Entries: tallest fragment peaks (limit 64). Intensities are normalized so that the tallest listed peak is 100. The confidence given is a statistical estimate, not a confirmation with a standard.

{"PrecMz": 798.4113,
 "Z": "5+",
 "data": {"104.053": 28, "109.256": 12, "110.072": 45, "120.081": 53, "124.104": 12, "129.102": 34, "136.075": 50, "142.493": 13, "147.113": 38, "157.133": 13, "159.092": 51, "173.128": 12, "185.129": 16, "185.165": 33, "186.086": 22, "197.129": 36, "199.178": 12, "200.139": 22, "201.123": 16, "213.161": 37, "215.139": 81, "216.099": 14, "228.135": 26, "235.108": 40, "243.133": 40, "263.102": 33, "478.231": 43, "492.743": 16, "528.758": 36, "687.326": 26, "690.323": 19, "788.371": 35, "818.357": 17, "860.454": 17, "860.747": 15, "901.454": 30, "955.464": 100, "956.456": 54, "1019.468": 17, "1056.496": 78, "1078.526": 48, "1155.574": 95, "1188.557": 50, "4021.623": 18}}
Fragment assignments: imm M at 104.053 | imm H at 110.072 | y9++ at 478.231 | b9-H2O++ at 492.743 | y10++ at 528.758 | b6 at 687.326 | b7 at 788.371 | b8 at 901.454 | y9 at 955.464 | y10 at 1056.496 | y11 at 1155.574 | b11 at 1188.557
Peptide call: RDQVGMTITDAIGQSVAHTAINLNAAAIVTPTESGHTAR
Probability correct: 60%
Measured neutral mass: 3987.020 Da

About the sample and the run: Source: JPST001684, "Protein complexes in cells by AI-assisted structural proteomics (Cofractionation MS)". Biological source: Bacillus subtilis subsp. subtilis str. 168. Experimental condition: strain: 168. The digest was prepared with trypsin. Acquired on Q Exactive.